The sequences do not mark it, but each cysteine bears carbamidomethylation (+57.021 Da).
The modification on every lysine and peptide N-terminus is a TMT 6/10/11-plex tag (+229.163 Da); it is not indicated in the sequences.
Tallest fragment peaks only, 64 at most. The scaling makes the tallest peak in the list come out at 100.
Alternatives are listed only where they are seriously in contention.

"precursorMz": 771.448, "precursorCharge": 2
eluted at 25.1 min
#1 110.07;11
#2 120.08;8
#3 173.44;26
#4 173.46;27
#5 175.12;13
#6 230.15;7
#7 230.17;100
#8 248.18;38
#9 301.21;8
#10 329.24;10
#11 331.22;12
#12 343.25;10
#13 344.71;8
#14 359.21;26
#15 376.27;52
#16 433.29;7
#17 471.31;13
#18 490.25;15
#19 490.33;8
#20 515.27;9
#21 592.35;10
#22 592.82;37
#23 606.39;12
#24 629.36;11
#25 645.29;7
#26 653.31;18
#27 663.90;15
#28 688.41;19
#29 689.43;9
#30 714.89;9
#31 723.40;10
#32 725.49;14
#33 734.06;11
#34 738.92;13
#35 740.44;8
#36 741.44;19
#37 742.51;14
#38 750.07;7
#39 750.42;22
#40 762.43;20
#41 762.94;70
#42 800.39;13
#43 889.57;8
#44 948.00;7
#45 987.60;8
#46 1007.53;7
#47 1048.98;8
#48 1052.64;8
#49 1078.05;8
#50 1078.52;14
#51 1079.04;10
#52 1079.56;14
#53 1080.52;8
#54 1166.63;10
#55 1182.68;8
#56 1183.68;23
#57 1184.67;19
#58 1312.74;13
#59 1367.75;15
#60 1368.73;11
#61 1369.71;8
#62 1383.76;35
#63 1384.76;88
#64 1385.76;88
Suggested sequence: EMYFPIRK [98%]
Modifications: only the fixed ones; Chemical formula: C67[13C]8H118N14[15N]2O16S; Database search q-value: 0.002; Neutral mass: 1540.881 Da; Order not shown by the fragments: P5-R7
Labelled peaks:
mz,ion
120.08,immonium F
230.17,whole tag
331.22,a1
359.21,b1
376.27,y1
490.25,b2
592.35,y7²⁺
653.31,b3
725.49,y4-NH3
742.51,y4
762.43,precursor-H2O²⁺
762.94,precursor-NH3²⁺
800.39,b4
889.57,y5
1052.64,y6
1166.63,b7
1183.68,y7

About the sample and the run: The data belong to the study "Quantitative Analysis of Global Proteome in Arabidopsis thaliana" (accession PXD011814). Origin (species): Arabidopsis thaliana. Experimental condition: material: seedling. The peptides come from proteins digested with trypsin. Acquisition: HCD on Q Exactive.